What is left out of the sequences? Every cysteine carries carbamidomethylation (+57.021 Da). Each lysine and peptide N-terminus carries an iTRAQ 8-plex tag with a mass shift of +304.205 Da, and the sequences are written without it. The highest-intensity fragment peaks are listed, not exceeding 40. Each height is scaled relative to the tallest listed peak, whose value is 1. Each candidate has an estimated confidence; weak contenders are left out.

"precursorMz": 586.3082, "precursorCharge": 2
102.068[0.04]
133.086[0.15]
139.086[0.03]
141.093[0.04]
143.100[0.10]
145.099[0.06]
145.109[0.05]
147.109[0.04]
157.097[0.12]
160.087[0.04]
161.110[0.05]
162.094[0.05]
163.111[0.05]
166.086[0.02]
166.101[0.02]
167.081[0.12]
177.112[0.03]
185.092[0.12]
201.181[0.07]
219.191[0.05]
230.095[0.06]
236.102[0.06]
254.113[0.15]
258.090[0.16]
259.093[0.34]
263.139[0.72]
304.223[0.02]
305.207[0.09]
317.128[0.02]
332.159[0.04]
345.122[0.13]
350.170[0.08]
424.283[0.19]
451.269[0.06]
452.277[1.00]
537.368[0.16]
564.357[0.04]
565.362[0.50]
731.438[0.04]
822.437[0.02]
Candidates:
1. FIPCSPF (prob. 0.95)
Monoisotopic mass: 1170.6050 Da
Backbone bonds with an ion: 5 of 6
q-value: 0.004
Source protein: Dihydropyrimidinase-related protein 3 (DPYSL3, Q14195)
Organism: Homo sapiens
Peak labels:
mz,ion
166.086,y1+
263.139,y2+
350.170,y3+
452.277,b1+
565.362,b2+
822.437,b4+
332.159,y3-H2O+
424.283,a1+
537.368,a2+
157.097,int SP-CO
167.081,int SP-H2O
185.092,int SP
230.095,int PC-CO
258.090,int PC
345.122,int PCS

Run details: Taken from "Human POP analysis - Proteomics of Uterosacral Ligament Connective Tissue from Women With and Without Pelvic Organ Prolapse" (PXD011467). Sample origin: Homo sapiens. Experimental condition: material: uterosacral ligament connective tissue. Proteins were proteolysed with trypsin. What were the spectra measured on? Q Exactive.